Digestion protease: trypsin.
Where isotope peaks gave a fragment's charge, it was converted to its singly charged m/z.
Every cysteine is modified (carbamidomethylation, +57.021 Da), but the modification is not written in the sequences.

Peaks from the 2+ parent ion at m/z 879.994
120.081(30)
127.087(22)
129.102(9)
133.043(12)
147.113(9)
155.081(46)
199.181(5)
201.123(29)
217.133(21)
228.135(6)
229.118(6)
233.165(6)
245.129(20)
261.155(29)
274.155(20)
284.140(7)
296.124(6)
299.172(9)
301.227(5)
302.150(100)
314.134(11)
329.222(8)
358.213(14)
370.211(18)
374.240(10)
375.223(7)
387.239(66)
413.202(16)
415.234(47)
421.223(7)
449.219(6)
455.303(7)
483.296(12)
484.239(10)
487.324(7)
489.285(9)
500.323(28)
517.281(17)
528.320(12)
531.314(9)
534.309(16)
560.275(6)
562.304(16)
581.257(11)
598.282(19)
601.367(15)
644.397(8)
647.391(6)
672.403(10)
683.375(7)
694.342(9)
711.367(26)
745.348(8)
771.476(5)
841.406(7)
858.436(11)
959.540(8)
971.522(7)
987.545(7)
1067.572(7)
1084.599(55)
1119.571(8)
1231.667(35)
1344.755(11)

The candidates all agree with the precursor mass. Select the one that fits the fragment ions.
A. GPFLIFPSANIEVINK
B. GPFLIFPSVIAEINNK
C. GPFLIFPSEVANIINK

C. Series b and y, matched ions: 11 for A, 10 for B and 15 for C.

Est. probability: 99%
Peak annotations:
  302.150 b3
  387.239 a4
  1084.599 y10
  415.234 b4
  155.081 b2
  1231.667 y11
  120.081 immonium F
  261.155 y2
  201.123 internal EV-28
  500.323 a5
  127.087 a2
  217.133 internal PF-28
  245.129 internal PF
  274.155 a3
  598.282 internal PSEVAN
  413.202 internal PSEV
  601.367 y5
  358.213 internal PFL
  528.320 b5
  1344.755 y12
  314.134 internal PSE
  374.240 y3
  484.239 internal PSEVA
  672.403 y6
  299.172 internal ANI
  129.102 y1-18
  147.113 y1
  487.324 y4
  1067.572 y10-17
  284.140 b3-18
  987.545 y9
  296.124 internal PSE-18
  229.118 internal EV
  228.135 internal NI
  771.476 y7